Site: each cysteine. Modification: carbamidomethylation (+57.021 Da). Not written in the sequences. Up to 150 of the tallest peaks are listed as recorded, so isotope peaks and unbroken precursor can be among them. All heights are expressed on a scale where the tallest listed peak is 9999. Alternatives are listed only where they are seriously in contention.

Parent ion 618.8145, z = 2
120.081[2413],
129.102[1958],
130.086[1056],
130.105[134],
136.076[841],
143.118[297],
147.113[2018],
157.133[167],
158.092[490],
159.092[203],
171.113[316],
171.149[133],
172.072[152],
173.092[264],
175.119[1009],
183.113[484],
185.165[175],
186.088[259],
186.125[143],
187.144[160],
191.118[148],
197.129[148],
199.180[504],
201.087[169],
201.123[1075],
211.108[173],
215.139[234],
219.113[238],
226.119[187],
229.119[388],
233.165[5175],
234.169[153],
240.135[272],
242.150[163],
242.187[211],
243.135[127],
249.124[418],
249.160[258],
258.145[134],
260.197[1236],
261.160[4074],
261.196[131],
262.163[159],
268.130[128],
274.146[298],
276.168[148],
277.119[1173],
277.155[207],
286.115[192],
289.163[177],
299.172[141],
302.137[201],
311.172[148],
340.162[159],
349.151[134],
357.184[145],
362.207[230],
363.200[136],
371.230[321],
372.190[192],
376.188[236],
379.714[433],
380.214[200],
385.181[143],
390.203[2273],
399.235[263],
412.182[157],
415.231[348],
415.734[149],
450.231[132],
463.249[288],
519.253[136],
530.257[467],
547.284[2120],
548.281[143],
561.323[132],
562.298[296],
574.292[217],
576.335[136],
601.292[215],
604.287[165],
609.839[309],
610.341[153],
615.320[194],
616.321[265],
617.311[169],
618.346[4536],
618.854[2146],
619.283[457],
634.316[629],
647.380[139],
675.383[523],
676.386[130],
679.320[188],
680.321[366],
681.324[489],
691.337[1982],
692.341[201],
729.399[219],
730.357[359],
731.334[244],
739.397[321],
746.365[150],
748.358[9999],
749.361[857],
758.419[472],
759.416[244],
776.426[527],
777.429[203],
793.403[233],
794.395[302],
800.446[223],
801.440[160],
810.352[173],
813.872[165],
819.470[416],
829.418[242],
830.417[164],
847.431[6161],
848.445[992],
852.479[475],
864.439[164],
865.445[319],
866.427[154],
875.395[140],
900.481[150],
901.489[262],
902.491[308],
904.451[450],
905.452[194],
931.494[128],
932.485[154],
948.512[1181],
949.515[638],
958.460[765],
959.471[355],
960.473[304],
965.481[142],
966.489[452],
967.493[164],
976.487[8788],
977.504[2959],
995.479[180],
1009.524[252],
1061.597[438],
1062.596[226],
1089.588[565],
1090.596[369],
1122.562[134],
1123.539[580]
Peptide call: LFEVGGSPSSTR
Estimated probability: 99%
Next best: -
Monoisotopic mass: 1235.6146 Da
Precursor mass error: -0.1 ppm
Observed mass: 1235.614 Da
Ions assigned:
F immonium 120.081
y1-NH3 158.092
y1 175.119
int. EV-CO 201.123
int. EV-H2O 211.108
int. EV 229.119
a2 233.165
a2 13C 234.169
int. FE-CO 249.124
b2 261.160
b2 13C 262.163
y2 276.168
int. FE 277.119
a3 362.207
y3 363.200
b3-H2O 372.190
int. FEV 376.188
b3 390.203
y4 450.231
y5-NH3 530.257
y5 547.284
y6 634.316
y7 691.337
y7 13C 692.341
y8-NH3 731.334
y8 748.358
y8 13C 749.361
y9-H2O 829.418
y9-H2O 13C 830.417
y9 847.431
y10-H2O 958.460
y10-H2O 13C 959.471
y10-H2O 13C2 960.473
y11 1123.539
Probably co-isolated: GNNVLYISTQK/2 at m/z 618.83, with y1 147.113, b2 172.072, b3 286.115, b4 385.181, y4 463.249, y5 576.335, y6 739.397, y7 852.479

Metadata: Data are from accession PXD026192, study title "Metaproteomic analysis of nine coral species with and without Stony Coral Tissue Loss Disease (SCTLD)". Recorded for this sample: organism: Meandrina meandrites; material: coral nubbin (tissue with skeleton). Cleavage enzyme: trypsin. Instrument of acquisition: Orbitrap Fusion Lumos.